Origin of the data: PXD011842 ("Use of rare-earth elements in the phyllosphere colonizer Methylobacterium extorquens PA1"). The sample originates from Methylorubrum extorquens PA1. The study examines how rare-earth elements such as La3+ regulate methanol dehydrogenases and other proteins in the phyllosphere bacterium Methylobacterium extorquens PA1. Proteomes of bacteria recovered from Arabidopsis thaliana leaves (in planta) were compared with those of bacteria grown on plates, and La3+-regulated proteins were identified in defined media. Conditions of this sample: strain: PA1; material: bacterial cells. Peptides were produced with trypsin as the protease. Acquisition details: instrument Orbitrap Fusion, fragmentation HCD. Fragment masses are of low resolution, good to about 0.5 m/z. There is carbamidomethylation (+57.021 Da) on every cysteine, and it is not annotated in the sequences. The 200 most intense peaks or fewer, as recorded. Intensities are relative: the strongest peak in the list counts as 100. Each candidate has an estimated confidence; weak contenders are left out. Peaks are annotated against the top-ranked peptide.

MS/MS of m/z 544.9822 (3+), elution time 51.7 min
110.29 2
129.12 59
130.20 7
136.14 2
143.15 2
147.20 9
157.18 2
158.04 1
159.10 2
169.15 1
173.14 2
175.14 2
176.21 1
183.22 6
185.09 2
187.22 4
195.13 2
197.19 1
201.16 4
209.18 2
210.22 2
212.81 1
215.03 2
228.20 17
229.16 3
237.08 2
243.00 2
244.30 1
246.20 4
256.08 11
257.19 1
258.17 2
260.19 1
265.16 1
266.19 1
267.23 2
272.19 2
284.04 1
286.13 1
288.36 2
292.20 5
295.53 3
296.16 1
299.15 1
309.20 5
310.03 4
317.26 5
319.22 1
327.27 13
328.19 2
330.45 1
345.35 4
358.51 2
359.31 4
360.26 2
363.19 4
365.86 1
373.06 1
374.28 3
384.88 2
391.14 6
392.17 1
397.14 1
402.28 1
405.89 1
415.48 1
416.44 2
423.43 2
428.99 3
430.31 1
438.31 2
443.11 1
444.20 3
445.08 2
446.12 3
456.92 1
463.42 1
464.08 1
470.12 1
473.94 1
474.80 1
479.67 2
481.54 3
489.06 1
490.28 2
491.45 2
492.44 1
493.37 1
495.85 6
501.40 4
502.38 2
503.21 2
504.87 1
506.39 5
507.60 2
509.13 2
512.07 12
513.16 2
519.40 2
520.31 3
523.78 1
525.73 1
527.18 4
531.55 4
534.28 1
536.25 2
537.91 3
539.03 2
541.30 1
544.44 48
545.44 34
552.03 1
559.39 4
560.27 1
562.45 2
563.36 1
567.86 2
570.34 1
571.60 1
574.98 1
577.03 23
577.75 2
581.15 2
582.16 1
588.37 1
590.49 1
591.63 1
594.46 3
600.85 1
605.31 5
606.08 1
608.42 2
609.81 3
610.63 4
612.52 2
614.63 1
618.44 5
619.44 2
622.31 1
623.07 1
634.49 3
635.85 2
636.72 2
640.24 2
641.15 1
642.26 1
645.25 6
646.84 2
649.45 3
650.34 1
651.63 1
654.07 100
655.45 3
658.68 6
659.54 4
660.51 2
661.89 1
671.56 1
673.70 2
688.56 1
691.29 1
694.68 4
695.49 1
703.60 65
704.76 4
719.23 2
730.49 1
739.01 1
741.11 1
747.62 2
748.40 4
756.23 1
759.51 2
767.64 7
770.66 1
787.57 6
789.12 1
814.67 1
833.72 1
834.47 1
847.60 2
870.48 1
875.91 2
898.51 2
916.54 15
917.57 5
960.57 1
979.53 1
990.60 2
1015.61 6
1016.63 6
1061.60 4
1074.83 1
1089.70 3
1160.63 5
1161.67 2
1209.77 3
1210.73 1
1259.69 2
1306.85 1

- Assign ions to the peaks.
  147.20	y1 +K
246.20	y2 +V
317.26	y3 +A
559.39	y5 +LE
787.57	y7 +EV
916.54	y8 +E
1015.61	y9 +V
577.03	y10++ +H
1209.77	y11 +G
654.07	y12++ +P
703.60	y13++ +V
767.64	y14++ +K
512.07	y14+++
228.20	b2 +VK
327.27	b3 +V
618.44	b6 +PGH
359.31	b7++ +V
537.91	b10++ +EEV
594.46	b11++ +L
129.12	y1-H2O
560.27	y5 M+1
619.44	b6 M+1
917.57	y8 M+1
1210.73	y11 M+1

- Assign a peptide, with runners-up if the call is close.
  VKVPGHVEEVLEAVK
Posterior probability: 0.99

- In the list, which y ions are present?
  y1, y2, y3, y5, y7, y8, y9, y10, y11, y12, y13 and y14.